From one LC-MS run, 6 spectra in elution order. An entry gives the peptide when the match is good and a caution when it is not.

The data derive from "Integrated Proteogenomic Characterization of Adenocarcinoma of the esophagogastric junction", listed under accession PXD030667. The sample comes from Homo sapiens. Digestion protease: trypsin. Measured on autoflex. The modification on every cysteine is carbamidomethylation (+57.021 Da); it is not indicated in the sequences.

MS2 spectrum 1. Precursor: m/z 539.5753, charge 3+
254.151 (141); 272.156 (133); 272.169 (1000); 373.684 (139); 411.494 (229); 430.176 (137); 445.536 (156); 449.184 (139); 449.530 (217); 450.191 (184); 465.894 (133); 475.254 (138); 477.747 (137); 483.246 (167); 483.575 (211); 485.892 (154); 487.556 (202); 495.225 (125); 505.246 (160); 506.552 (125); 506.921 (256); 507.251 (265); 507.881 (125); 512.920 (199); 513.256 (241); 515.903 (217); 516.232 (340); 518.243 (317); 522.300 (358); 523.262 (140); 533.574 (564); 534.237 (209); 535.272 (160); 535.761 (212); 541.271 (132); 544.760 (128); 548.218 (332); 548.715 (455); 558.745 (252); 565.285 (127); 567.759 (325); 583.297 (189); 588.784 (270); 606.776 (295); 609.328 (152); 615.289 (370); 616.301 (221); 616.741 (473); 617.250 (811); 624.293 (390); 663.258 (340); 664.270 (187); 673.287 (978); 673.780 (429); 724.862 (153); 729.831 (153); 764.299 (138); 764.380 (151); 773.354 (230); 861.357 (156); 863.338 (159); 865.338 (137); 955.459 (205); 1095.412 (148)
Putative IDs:
1. ASLLHSM(ox)PTHSS(ph)PR (85%)
2. ASLLHSM(ox)PTHS(ph)SPR (10%)
Mods: oxidation on M7 and phosphorylation on S12 | Molecular formula: C64H106N21O24PS | Protein match: CLIP-associating protein 2 (CLASP2, O75122) | Precursor neutral mass: 1615.704 Da | Order not shown by the fragments: H10-S12, P13-R14
Fragment matches, assuming the first:
254.151 (141) b3-H2O; 272.156 (133) b3; 272.169 (1000) y2; 373.684 (139) unknown; 411.494 (229) unknown; 430.176 (137) unknown; 445.536 (156) unknown; 449.184 (139) unknown; 449.530 (217) unknown; 450.191 (184) unknown; 465.894 (133) unknown; 475.254 (138) unknown; 477.747 (137) b9++; 483.246 (167) unknown; 483.575 (211) unknown; 485.892 (154) unknown; 487.556 (202) unknown; 495.225 (125) unknown; 505.246 (160) unknown; 506.552 (125) unknown; 506.921 (256) precursor-H3PO4+++; 507.251 (265) precursor-H3PO4+++ M+1; 507.881 (125) unknown; 512.920 (199) unknown; 513.256 (241) unknown; 515.903 (217) unknown; 516.232 (340) unknown; 518.243 (317) precursor-CH4SO+++; 522.300 (358) b5; 523.262 (140) unknown; 533.574 (564) precursor-H2O+++; 534.237 (209) unknown; 535.272 (160) unknown; 535.761 (212) unknown; 541.271 (132) unknown; 544.760 (128) unknown; 548.218 (332) y9++; 548.715 (455) unknown; 558.745 (252) unknown; 565.285 (127) y5-H3PO4; 567.759 (325) y10-H3PO4++; 583.297 (189) unknown; 588.784 (270) unknown; 606.776 (295) unknown; 609.328 (152) b6; 615.289 (370) unknown; 616.301 (221) unknown; 616.741 (473) y10++; 617.250 (811) unknown; 624.293 (390) b12-H3PO4++; 663.258 (340) y5; 664.270 (187) b12-H2O++; 673.287 (978) b12++; 673.780 (429) unknown; 724.862 (153) unknown; 729.831 (153) y12++; 764.299 (138) y6; 764.380 (151) unknown; 773.354 (230) y13++; 861.357 (156) y7; 863.338 (159) unknown; 865.338 (137) unknown; 955.459 (205) unknown; 1095.412 (148) y9

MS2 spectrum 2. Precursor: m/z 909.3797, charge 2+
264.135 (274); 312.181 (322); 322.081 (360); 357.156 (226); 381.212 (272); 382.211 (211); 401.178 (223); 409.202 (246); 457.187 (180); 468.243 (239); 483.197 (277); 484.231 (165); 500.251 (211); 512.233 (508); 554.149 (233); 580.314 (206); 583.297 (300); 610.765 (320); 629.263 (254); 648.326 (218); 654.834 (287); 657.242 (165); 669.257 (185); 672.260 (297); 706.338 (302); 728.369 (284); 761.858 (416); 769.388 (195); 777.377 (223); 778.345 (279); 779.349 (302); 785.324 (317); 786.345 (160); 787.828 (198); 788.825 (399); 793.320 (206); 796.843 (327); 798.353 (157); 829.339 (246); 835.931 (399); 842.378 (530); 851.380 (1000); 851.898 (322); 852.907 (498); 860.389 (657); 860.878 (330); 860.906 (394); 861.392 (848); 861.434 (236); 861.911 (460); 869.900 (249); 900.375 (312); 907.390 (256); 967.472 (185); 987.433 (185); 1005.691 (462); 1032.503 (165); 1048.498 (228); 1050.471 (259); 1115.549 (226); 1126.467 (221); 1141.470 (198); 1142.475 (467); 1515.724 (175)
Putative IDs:
1. KDMHCLEAS(ph)SPTFSK (50%)
2. KDMHCLEASS(ph)PTFSK (30%)
3. KDMHCLEASSPT(ph)FSK (5%)
Protein match: Probable helicase senataxin (SETX, Q7Z333) | Precursor neutral mass: 1816.745 Da
Fragment matches, assuming the first:
264.135 (274) unknown; 312.181 (322) unknown; 322.081 (360) unknown; 357.156 (226) b3-H2O; 381.212 (272) y3; 382.211 (211) unknown; 401.178 (223) unknown; 409.202 (246) unknown; 457.187 (180) unknown; 468.243 (239) unknown; 483.197 (277) unknown; 484.231 (165) a4; 500.251 (211) unknown; 512.233 (508) b4; 554.149 (233) unknown; 580.314 (206) unknown; 583.297 (300) unknown; 610.765 (320) unknown; 629.263 (254) unknown; 648.326 (218) y6-H2O; 654.834 (287) unknown; 657.242 (165) unknown; 669.257 (185) unknown; 672.260 (297) b5; 706.338 (302) unknown; 728.369 (284) unknown; 761.858 (416) unknown; 769.388 (195) unknown; 777.377 (223) unknown; 778.345 (279) unknown; 779.349 (302) unknown; 785.324 (317) unknown; 786.345 (160) unknown; 787.828 (198) y13++; 788.825 (399) unknown; 793.320 (206) unknown; 796.843 (327) unknown; 798.353 (157) unknown; 829.339 (246) unknown; 835.931 (399) unknown; 842.378 (530) unknown; 851.380 (1000) unknown; 851.898 (322) unknown; 852.907 (498) unknown; 860.389 (657) precursor-H3PO4++; 860.878 (330) unknown; 860.906 (394) unknown; 861.392 (848) unknown; 861.434 (236) unknown; 861.911 (460) unknown; 869.900 (249) unknown; 900.375 (312) precursor-H2O++; 907.390 (256) unknown; 967.472 (185) unknown; 987.433 (185) unknown; 1005.691 (462) unknown; 1032.503 (165) unknown; 1048.498 (228) unknown; 1050.471 (259) unknown; 1115.549 (226) unknown; 1126.467 (221) unknown; 1141.470 (198) b10-H3PO4; 1142.475 (467) unknown; 1515.724 (175) unknown

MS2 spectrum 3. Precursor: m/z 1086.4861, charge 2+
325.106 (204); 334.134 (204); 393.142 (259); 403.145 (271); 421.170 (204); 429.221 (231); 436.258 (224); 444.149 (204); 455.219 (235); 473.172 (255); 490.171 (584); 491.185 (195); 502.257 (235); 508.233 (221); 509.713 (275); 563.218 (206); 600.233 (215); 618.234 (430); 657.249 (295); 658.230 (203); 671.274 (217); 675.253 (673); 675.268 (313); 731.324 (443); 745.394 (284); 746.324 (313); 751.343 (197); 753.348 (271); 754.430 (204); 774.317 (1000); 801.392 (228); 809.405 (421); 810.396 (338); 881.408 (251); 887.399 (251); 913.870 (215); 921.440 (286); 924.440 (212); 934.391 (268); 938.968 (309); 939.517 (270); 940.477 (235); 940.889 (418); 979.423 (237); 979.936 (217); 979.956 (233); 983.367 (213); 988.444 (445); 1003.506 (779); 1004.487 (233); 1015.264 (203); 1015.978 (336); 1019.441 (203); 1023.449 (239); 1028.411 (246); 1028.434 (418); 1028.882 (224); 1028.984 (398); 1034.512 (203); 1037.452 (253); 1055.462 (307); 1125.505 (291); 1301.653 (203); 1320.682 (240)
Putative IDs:
1. (ac)-SSDASQGVITT(ph)PPPPSM(ox)PHK (85%)
Mods: acetylation on the N-terminus, phosphorylation on T11 and oxidation on M17 | Molecular formula: C89H143N24O35PS | Protein match: Gamma-adducin (ADD3, Q9UEY8) | Precursor neutral mass: 2170.958 Da | Order not shown by the fragments: S1-A4, P14-K20
Fragment matches:
325.106 (204) unknown; 334.134 (204) unknown; 393.142 (259) unknown; 403.145 (271) b4; 421.170 (204) unknown; 429.221 (231) unknown; 436.258 (224) unknown; 444.149 (204) unknown; 455.219 (235) unknown; 473.172 (255) unknown; 490.171 (584) b5; 491.185 (195) unknown; 502.257 (235) unknown; 508.233 (221) unknown; 509.713 (275) unknown; 563.218 (206) unknown; 600.233 (215) b6-H2O; 618.234 (430) b6; 657.249 (295) b7-H2O; 658.230 (203) b7-NH3; 671.274 (217) unknown; 675.253 (673) b7; 675.268 (313) unknown; 731.324 (443) unknown; 745.394 (284) y7-CH4SO; 746.324 (313) a8; 751.343 (197) unknown; 753.348 (271) unknown; 754.430 (204) unknown; 774.317 (1000) b8; 801.392 (228) unknown; 809.405 (421) y7; 810.396 (338) unknown; 881.408 (251) unknown; 887.399 (251) b9; 913.870 (215) unknown; 921.440 (286) unknown; 924.440 (212) unknown; 934.391 (268) unknown; 938.968 (309) unknown; 939.517 (270) unknown; 940.477 (235) unknown; 940.889 (418) unknown; 979.423 (237) unknown; 979.936 (217) unknown; 979.956 (233) unknown; 983.367 (213) unknown; 988.444 (445) b10; 1003.506 (779) y9; 1004.487 (233) unknown; 1015.264 (203) unknown; 1015.978 (336) unknown; 1019.441 (203) unknown; 1023.449 (239) unknown; 1028.411 (246) unknown; 1028.434 (418) unknown; 1028.882 (224) unknown; 1028.984 (398) unknown; 1034.512 (203) unknown; 1037.452 (253) unknown; 1055.462 (307) unknown; 1125.505 (291) unknown; 1301.653 (203) unknown; 1320.682 (240) unknown

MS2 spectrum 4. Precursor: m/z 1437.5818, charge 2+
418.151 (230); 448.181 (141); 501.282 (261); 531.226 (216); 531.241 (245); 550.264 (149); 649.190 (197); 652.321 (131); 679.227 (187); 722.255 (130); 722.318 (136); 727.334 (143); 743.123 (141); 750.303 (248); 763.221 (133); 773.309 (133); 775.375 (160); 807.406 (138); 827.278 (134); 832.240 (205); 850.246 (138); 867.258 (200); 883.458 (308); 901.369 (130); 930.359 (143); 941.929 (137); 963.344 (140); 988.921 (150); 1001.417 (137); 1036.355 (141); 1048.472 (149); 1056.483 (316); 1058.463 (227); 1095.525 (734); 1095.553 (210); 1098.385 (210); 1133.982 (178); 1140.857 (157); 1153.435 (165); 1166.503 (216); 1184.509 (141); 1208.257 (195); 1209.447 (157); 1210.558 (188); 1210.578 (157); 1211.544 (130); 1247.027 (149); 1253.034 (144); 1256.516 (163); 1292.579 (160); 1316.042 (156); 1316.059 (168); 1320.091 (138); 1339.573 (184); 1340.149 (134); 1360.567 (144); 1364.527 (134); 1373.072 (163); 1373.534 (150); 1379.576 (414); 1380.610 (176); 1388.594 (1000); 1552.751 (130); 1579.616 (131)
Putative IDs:
1. TYS(ph)DTDSCSDIPLEDPDRPVHCSK (45%)
2. T(ph)YSDTDSCSDIPLEDPDRPVHCSK (20%)
3. TY(ph)SDTDSCSDIPLEDPDRPVHCSK (15%)
4. TYSDT(ph)DSCSDIPLEDPDRPVHCSK (5%)
Protein match: Pleckstrin homology domain-containing family A member 3 (PLEKHA3, Q9HB20) | Precursor neutral mass: 2873.149 Da
Fragment matches, assuming the first:
418.151 (230) unknown; 448.181 (141) unknown; 501.282 (261) unknown; 531.226 (216) unknown; 531.241 (245) y4; 550.264 (149) unknown; 649.190 (197) unknown; 652.321 (131) unknown; 679.227 (187) unknown; 722.255 (130) unknown; 722.318 (136) unknown; 727.334 (143) unknown; 743.123 (141) unknown; 750.303 (248) unknown; 763.221 (133) b6; 773.309 (133) unknown; 775.375 (160) y13++; 807.406 (138) unknown; 827.278 (134) unknown; 832.240 (205) b7-H2O; 850.246 (138) b7; 867.258 (200) unknown; 883.458 (308) y7; 901.369 (130) unknown; 930.359 (143) unknown; 941.929 (137) unknown; 963.344 (140) unknown; 988.921 (150) unknown; 1001.417 (137) unknown; 1036.355 (141) unknown; 1048.472 (149) unknown; 1056.483 (316) y18++; 1058.463 (227) unknown; 1095.525 (734) y9; 1095.553 (210) unknown; 1098.385 (210) unknown; 1133.982 (178) unknown; 1140.857 (157) unknown; 1153.435 (165) unknown; 1166.503 (216) unknown; 1184.509 (141) unknown; 1208.257 (195) unknown; 1209.447 (157) unknown; 1210.558 (188) y10; 1210.578 (157) unknown; 1211.544 (130) unknown; 1247.027 (149) unknown; 1253.034 (144) unknown; 1256.516 (163) y22-H3PO4++; 1292.579 (160) unknown; 1316.042 (156) unknown; 1316.059 (168) unknown; 1320.091 (138) unknown; 1339.573 (184) unknown; 1340.149 (134) unknown; 1360.567 (144) unknown; 1364.527 (134) b23++; 1373.072 (163) unknown; 1373.534 (150) unknown; 1379.576 (414) unknown; 1380.610 (176) unknown; 1388.594 (1000) precursor-H3PO4++; 1552.751 (130) unknown; 1579.616 (131) unknown

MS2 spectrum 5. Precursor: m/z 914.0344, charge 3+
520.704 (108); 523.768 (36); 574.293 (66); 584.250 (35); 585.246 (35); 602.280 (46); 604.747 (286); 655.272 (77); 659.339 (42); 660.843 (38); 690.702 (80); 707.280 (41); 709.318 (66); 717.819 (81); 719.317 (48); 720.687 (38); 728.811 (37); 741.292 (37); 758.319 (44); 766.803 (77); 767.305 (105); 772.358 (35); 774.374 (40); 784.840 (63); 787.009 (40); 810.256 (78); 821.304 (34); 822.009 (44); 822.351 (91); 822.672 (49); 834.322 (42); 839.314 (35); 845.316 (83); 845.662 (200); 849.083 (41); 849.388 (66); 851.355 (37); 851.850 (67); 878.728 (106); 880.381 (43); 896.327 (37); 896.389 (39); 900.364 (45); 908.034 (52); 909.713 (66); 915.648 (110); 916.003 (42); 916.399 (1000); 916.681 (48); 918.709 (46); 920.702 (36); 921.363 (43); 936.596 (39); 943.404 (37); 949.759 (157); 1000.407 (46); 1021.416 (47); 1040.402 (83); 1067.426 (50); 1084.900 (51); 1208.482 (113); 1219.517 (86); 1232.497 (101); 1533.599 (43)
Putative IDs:
1. SKETSS(ph)PGTDDVFTPAPSDS(ph)PSSQR (45%)
2. S(ph)KETSSPGTDDVFTPAPSDS(ph)PSSQR (20%)
3. SKETS(ph)SPGTDDVFTPAPSDS(ph)PSSQR (15%)
4. SKET(ph)SSPGTDDVFTPAPSDS(ph)PSSQR (5%)
Protein match: Sodium/hydrogen exchanger 1 (SLC9A1, P19634) | Precursor neutral mass: 2739.081 Da
Fragment matches, assuming the first:
520.704 (108) y9++; 523.768 (36) unknown; 574.293 (66) y5; 584.250 (35) unknown; 585.246 (35) int PGTDDV; 602.280 (46) b6-H3PO4; 604.747 (286) y11++; 655.272 (77) y12++; 659.339 (42) unknown; 660.843 (38) unknown; 690.702 (80) unknown; 707.280 (41) b13-H2O++; 709.318 (66) unknown; 717.819 (81) b14-H3PO4++; 719.317 (48) unknown; 720.687 (38) unknown; 728.811 (37) y13++; 741.292 (37) y6; 758.319 (44) unknown; 766.803 (77) b14++; 767.305 (105) b14++ M+1; 772.358 (35) unknown; 774.374 (40) unknown; 784.840 (63) unknown; 787.009 (40) unknown; 810.256 (78) unknown; 821.304 (34) unknown; 822.009 (44) unknown; 822.351 (91) unknown; 822.672 (49) unknown; 834.322 (42) unknown; 839.314 (35) unknown; 845.316 (83) unknown; 845.662 (200) unknown; 849.083 (41) unknown; 849.388 (66) unknown; 851.355 (37) unknown; 851.850 (67) unknown; 878.728 (106) unknown; 880.381 (43) unknown; 896.327 (37) unknown; 896.389 (39) unknown; 900.364 (45) unknown; 908.034 (52) precursor-H2O+++; 909.713 (66) unknown; 915.648 (110) unknown; 916.003 (42) unknown; 916.399 (1000) unknown; 916.681 (48) unknown; 918.709 (46) unknown; 920.702 (36) unknown; 921.363 (43) unknown; 936.596 (39) unknown; 943.404 (37) unknown; 949.759 (157) unknown; 1000.407 (46) b19++; 1021.416 (47) unknown; 1040.402 (83) y9; 1067.426 (50) unknown; 1084.900 (51) unknown; 1208.482 (113) y11; 1219.517 (86) unknown; 1232.497 (101) unknown; 1533.599 (43) unknown

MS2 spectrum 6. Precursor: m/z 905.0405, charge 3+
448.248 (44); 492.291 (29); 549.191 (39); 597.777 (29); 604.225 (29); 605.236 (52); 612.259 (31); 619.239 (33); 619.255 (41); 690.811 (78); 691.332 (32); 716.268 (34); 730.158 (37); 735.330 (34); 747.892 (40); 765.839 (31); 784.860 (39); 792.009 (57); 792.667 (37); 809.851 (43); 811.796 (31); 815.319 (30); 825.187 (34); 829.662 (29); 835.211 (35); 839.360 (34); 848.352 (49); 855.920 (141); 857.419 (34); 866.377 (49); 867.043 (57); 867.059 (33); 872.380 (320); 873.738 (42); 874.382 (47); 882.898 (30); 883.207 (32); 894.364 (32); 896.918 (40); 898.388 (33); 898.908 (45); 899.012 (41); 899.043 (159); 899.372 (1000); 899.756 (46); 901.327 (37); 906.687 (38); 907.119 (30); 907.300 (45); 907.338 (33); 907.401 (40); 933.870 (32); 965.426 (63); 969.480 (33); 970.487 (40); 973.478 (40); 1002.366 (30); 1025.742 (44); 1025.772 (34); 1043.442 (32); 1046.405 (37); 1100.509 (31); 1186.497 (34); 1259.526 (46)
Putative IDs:
1. QVQHEES(ph)TEGEADHSGYAGELGFR (60%)
2. QVQHEESTEGEADHS(ph)GYAGELGFR (25%)
Protein match: Ubiquitin recognition factor in ER-associated degradation protein 1 (UFD1, Q92890) | Precursor neutral mass: 2712.100 Da
Fragment matches, assuming the first:
448.248 (44) unknown; 492.291 (29) y4; 549.191 (39) unknown; 597.777 (29) unknown; 604.225 (29) unknown; 605.236 (52) unknown; 612.259 (31) unknown; 619.239 (33) unknown; 619.255 (41) unknown; 690.811 (78) unknown; 691.332 (32) unknown; 716.268 (34) unknown; 730.158 (37) unknown; 735.330 (34) unknown; 747.892 (40) unknown; 765.839 (31) unknown; 784.860 (39) unknown; 792.009 (57) unknown; 792.667 (37) unknown; 809.851 (43) unknown; 811.796 (31) unknown; 815.319 (30) unknown; 825.187 (34) unknown; 829.662 (29) unknown; 835.211 (35) unknown; 839.360 (34) y16-NH3++; 848.352 (49) unknown; 855.920 (141) unknown; 857.419 (34) unknown; 866.377 (49) unknown; 867.043 (57) unknown; 867.059 (33) unknown; 872.380 (320) precursor-H3PO4+++; 873.738 (42) unknown; 874.382 (47) unknown; 882.898 (30) unknown; 883.207 (32) unknown; 894.364 (32) unknown; 896.918 (40) unknown; 898.388 (33) y17++; 898.908 (45) unknown; 899.012 (41) unknown; 899.043 (159) unknown; 899.372 (1000) unknown; 899.756 (46) unknown; 901.327 (37) b16++; 906.687 (38) unknown; 907.119 (30) unknown; 907.300 (45) unknown; 907.338 (33) unknown; 907.401 (40) unknown; 933.870 (32) b17-H3PO4++; 965.426 (63) unknown; 969.480 (33) y9; 970.487 (40) y9 M+1; 973.478 (40) unknown; 1002.366 (30) unknown; 1025.742 (44) unknown; 1025.772 (34) unknown; 1043.442 (32) unknown; 1046.405 (37) y19++; 1100.509 (31) unknown; 1186.497 (34) unknown; 1259.526 (46) unknown